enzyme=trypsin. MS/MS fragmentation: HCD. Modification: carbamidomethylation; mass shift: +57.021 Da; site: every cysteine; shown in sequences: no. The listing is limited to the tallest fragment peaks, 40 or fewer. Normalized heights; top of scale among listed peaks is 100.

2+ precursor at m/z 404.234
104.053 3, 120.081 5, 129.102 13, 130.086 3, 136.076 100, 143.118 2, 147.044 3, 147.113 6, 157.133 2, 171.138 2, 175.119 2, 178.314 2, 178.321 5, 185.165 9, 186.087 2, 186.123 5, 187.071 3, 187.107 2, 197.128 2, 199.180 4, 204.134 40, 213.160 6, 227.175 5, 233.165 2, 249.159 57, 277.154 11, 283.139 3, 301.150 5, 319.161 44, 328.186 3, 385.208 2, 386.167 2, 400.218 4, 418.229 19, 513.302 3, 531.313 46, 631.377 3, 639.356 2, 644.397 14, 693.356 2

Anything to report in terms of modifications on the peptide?
No modification to report.

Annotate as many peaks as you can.
147.113 [y1] | 204.134 [y2] | 319.161 [y3] | 418.229 [y4] | 531.313 [y5] | 644.397 [y6] | 277.154 [b2] | 129.102 [y1-H2O] | 130.086 [y1-NH3] | 186.123 [y2-H2O] | 187.107 [y2-NH3] | 301.150 [y3-H2O] | 400.218 [y4-H2O] | 513.302 [y5-H2O] | 249.159 [a2] | 185.165 [internal LV-CO] | 199.180 [internal LL-CO] | 213.160 [internal LV] | 227.175 [internal LL] | 328.186 [internal LVD] | 385.208 [internal LVDG] | 136.076 [imm(Y)]

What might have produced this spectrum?
1. YLLVDGK, probability 99%

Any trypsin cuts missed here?
No missed sites.